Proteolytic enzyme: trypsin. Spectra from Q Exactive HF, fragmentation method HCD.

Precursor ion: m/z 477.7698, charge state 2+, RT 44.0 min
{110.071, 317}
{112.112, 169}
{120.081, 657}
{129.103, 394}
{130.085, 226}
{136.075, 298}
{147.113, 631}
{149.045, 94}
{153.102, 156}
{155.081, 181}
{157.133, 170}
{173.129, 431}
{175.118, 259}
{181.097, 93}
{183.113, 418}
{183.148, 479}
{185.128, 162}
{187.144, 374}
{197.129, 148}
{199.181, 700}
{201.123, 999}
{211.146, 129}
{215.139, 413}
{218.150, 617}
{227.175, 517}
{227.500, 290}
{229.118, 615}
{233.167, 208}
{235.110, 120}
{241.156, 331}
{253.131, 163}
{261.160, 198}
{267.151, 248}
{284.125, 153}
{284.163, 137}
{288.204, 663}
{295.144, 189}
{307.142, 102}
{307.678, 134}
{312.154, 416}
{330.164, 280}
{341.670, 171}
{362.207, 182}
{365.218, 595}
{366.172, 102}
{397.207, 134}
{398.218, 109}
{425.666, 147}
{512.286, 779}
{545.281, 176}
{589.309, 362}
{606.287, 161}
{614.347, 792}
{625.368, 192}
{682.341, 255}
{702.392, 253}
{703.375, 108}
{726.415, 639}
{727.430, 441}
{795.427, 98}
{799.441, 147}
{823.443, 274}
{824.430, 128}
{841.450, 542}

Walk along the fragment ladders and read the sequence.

The neutral mass is 953.525 Da for the 2+ precursor at m/z 477.7698.

y ladder from the C-terminus, baseline water + proton = 19.018:
y1 147.113: +128.095 = K
y2 218.150: +71.037 = A
y3 365.218: +147.068 = F
y4 512.286: +147.068 = F
y5 625.368: +113.082 = L/I
y6 726.415: +101.047 = T
y7 841.450: +115.035 = D
Gap between the last y ion and the whole peptide (MH+): 113.08 = L/I

Series: b; read from: N-terminus; start: a proton (1.007):
b2 229.118: +228.111 = a gap that could be D + L/I, or E + V, or M + P
b3 330.164: +101.046 = T

The peptide in the match is LDTIFFAK, at 953.522 Da by calculation. Telling L from I takes more than these masses.

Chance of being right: 0.99
Assignments:
120.08: imm(F)
129.10: y1-H2O
130.09: y1-NH3
147.11: y1
201.12: a2
218.15: y2
229.12: b2
312.15: b3-H2O
330.16: b3
362.21: internal TIF
365.22: y3
512.29: y4
625.37: y5
726.42: y6
823.44: y7-H2O
824.43: y7-NH3
841.45: y7